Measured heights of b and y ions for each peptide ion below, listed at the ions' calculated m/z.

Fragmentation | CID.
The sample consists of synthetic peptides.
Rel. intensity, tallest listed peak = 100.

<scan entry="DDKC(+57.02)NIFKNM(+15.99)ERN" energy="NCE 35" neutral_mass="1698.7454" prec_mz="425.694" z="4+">
<productMz>133.061 145.085 180.082 231.061 260.097 283.124 289.162 317.118 318.820 340.145 341.164 356.515 359.156 373.661 379.178 404.193 428.190 447.873 471.204 490.571 519.187 523.238 528.913 534.269 565.240 568.264 591.290 633.230 641.781 671.306 679.283 706.303 735.353 746.314 784.353 807.378 893.382 1021.477</productMz>
<y>2 1 1 8 1 3 3 5 7 2 2 14 2 30 3 35 1 6 6 100 7 18 12 15 3 3 4 26 1 2 2 1 1 2 1 1 1 1</y>
<assignment>"y1" "y2++" "b3++" "b2" "b4++" "y4++" "y2" "b5++" "y7+++" "y5++" "b8+++" "y8+++" "b3" "b6++" "b9+++" "y6++" "b10+++" "y10+++" "b11+++" "y11+++" "b4" "b12+++" "y12+++" "y8++" "y4" "b9++" "y9++" "b5" "b10++" "y10++" "y5" "b11++" "y11++" "b6" "b12++" "y6" "b7" "b8"</assignment>
</scan>

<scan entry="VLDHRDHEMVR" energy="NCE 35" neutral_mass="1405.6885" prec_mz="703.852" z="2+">
<productMz>274.187 311.177 328.187 405.228 437.220 465.246 471.732 501.741 534.270 540.262 597.775 616.796 621.347 654.317 671.329 736.374 786.356 873.433 942.457 1002.475 1133.516 1194.543 1232.584</productMz>
<y>1 1 1 4 1 1 1 1 1 100 3 1 2 2 28 16 4 1 1 3 1 1 3</y>
<assignment>"y2" "b5++" "b3" "y3" "b7++" "b4" "y7++" "b8++" "y4" "y8++" "y9++" "b10++" "b5" "y10++" "y5" "b6" "y6" "b7" "y7" "b8" "b9" "y9" "b10"</assignment>
</scan>

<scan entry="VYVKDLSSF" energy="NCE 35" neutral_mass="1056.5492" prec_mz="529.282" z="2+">
<productMz>166.086 253.118 263.139 303.168 340.150 348.682 359.710 362.207 398.216 403.226 446.742 453.234 479.748 490.302 568.261 605.329 696.356 718.413 795.425 805.445 892.477 958.488</productMz>
<y>9 10 43 1 9 1 1 11 1 1 3 1 3 2 4 1 28 18 100 16 21 6</y>
<assignment>"y1" "y2" "b2" "b5++" "y3" "y6++" "b6++" "b3" "y7++" "b7++" "b8++" "y4" "y8++" "b4" "y5" "b5" "y6" "b6" "y7" "b7" "b8" "y8"</assignment>
</scan>

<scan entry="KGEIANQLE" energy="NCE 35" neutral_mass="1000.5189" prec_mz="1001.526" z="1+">
<productMz>315.166 389.203 428.250 499.287 503.246 574.283 613.330 687.367 741.389 816.410 854.473 873.431</productMz>
<y>1 1 9 18 3 2 20 6 36 2 100 9</y>
<assignment>"b3" "y3" "b4" "b5" "y4" "y5" "b6" "y6" "b7" "y7" "b8" "y8"</assignment>
</scan>

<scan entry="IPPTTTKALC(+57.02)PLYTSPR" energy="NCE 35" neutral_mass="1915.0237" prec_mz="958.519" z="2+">
<productMz>272.172 308.197 359.204 409.245 460.251 462.282 497.245 510.292 542.297 589.305 611.340 623.315 647.365 703.877 736.399 739.435 754.401 779.421 804.924 810.472 833.452 853.451 871.463 901.977 923.556 993.482 1083.587 1106.566 1177.603 1180.639 1293.724 1305.698 1406.746 1456.787 1507.794 1557.834 1608.841 1644.867 1705.894 1741.919 1802.947</productMz>
<y>1 1 1 1 2 1 1 1 1 1 2 3 1 1 1 6 1 1 1 7 14 19 3 100 13 17 7 12 23 1 1 7 6 1 2 1 3 1 14 1 1</y>
<assignment>"y2" "b3" "y3" "b4" "y4" "b9++" "y8++" "b5" "b10++" "y10++" "b6" "y5" "b12++" "y12++" "y6" "b7" "y13++" "b14++" "y14++" "b8" "y7" "y15++" "b16++" "y16++" "b9" "y8" "b10" "y9" "y10" "b11" "b12" "y11" "y12" "b13" "y13" "b14" "y14" "b15" "y15" "b16" "y16"</assignment>
</scan>

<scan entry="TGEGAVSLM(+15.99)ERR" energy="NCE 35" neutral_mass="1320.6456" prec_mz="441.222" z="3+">
<productMz>159.076 166.114 175.119 230.635 288.119 304.153 331.220 345.140 360.695 404.211 416.178 453.745 460.263 489.263 515.246 517.774 574.274 582.296 602.278 607.298 610.806 715.362 720.382 991.440</productMz>
<y>21 5 1 1 15 1 2 2 3 21 3 26 1 16 2 100 1 97 1 1 80 1 1 2</y>
<assignment>"b2" "y2++" "y1" "y3++" "b3" "y4++" "y2" "b4" "y5++" "y6++" "b5" "y7++" "y3" "y8++" "b6" "y9++" "b11++" "y10++" "b7" "y4" "y11++" "b8" "y5" "b10"</assignment>
</scan>

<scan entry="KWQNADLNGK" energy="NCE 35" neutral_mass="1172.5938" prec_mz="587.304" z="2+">
<productMz>204.134 309.166 315.182 318.177 366.188 372.177 430.217 431.261 443.240 485.741 514.251 523.257 546.288 557.283 617.325 628.320 731.368 743.347 856.431 859.427 970.474 1027.496 1045.506</productMz>
<y>7 1 12 8 1 1 1 61 8 2 10 32 19 7 9 4 32 59 9 35 10 11 100</y>
<assignment>"y2" "y6++" "b2" "y3" "y7++" "b6++" "y8++" "y4" "b3" "b8++" "b9++" "y9++" "y5" "b4" "y6" "b5" "y7" "b6" "b7" "y8" "b8" "b9" "y9"</assignment>
</scan>

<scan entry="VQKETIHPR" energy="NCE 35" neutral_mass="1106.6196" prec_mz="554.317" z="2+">
<productMz>175.119 228.134 243.140 272.172 312.185 350.205 356.229 409.231 418.735 440.754 467.261 485.272 504.783 522.315 586.320 623.362 699.404 752.405 836.462 880.500 933.515 1008.559</productMz>
<y>26 30 7 63 5 3 12 48 62 100 22 36 29 47 12 59 24 98 44 89 10 2</y>
<assignment>"y1" "b2" "b4++" "y2" "y5++" "b6++" "b3" "y3" "b7++" "y7++" "b8++" "b4" "y8++" "y4" "b5" "y5" "b6" "y6" "b7" "y7" "b8" "y8"</assignment>
</scan>

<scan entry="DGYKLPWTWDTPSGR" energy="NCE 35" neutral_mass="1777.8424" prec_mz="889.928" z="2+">
<productMz>319.172 336.119 409.693 416.225 430.719 460.217 464.214 481.243 517.273 553.257 574.282 577.298 601.783 632.300 658.325 674.351 682.320 722.373 774.362 802.873 803.904 818.379 832.415 860.430 919.427 961.478 1105.506 1147.557 1202.559 1262.584 1315.643 1363.632 1443.738 1547.717 1604.738 1606.801</productMz>
<y>1 3 1 3 1 1 8 1 19 1 1 24 2 4 3 1 1 6 1 1 2 6 39 4 5 2 3 3 100 12 15 2 1 1 1 1</y>
<assignment>"y3" "b3" "y7++" "y4" "b7++" "y8++" "b4" "b8++" "y5" "y9++" "b9++" "b5" "y10++" "y6" "y11++" "b6" "b11++" "y12++" "b13++" "b14++" "y13++" "y7" "y14++" "b7" "y8" "b8" "y9" "b9" "y10" "b10" "y11" "b11" "y12" "b13" "b14" "y13"</assignment>
</scan>

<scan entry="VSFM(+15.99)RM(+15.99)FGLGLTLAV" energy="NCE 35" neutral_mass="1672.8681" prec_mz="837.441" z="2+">
<productMz>302.207 403.255 466.212 481.212 516.339 551.265 573.361 579.775 597.339 636.317 637.313 686.445 686.841 743.383 743.466 744.391 778.902 784.348 787.907 890.535 931.416 988.438 1037.570 1101.522 1158.543 1193.671 1271.628 1340.707 1372.675 1487.775</productMz>
<y>1 3 2 1 2 5 7 3 2 11 5 5 26 47 47 10 100 7 10 3 8 5 1 22 4 2 13 1 5 1</y>
<assignment>"y3" "y4" "b7++" "b4" "y5" "b9++" "y6" "b10++" "y11++" "b11++" "b5" "y7" "b12++" "b13++" "y8" "y13++" "b14++" "b6" "y14++" "y9" "b7" "b8" "y10" "b9" "b10" "y11" "b11" "y12" "b12" "y13"</assignment>
</scan>

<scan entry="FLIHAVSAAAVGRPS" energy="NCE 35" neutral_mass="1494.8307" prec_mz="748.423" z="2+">
<productMz>261.160 329.188 359.204 374.244 408.222 416.225 420.242 491.279 493.275 511.303 515.294 561.804 569.324 582.340 586.331 618.346 647.375 657.368 681.408 695.901 728.405 768.440 815.437 839.477 910.515 914.505 981.552 985.543 1080.620 1122.601 1137.641 1235.686 1293.743 1348.770</productMz>
<y>1 1 1 1 1 4 1 1 1 3 3 8 4 5 8 2 100 4 6 13 4 2 8 2 2 8 2 8 3 4 1 1 68 1</y>
<assignment>"b2" "y7++" "y3" "b3" "y9++" "y4" "b8++" "b10++" "y11++" "b4" "y5" "y12++" "b12++" "b5" "y6" "y13++" "b13++" "y7" "b6" "b14++" "y8" "b7" "y9" "b8" "b9" "y10" "b10" "y11" "b11" "y12" "b12" "y13" "b13" "y14"</assignment>
</scan>

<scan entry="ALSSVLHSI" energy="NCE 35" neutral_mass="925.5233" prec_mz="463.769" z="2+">
<productMz>132.102 185.128 219.134 235.142 272.160 284.676 328.192 356.193 359.193 371.708 398.222 428.250 458.261 469.277 568.345 571.345 655.377 708.404 742.409 795.436 855.493</productMz>
<y>1 26 6 1 7 1 1 12 2 9 3 3 2 12 6 5 12 9 100 3 1</y>
<assignment>"y1" "b2" "y2" "y4++" "b3" "y5++" "y6++" "y3" "b4" "y7++" "b8++" "y8++" "b5" "y4" "y5" "b6" "y6" "b7" "y7" "b8" "y8"</assignment>
</scan>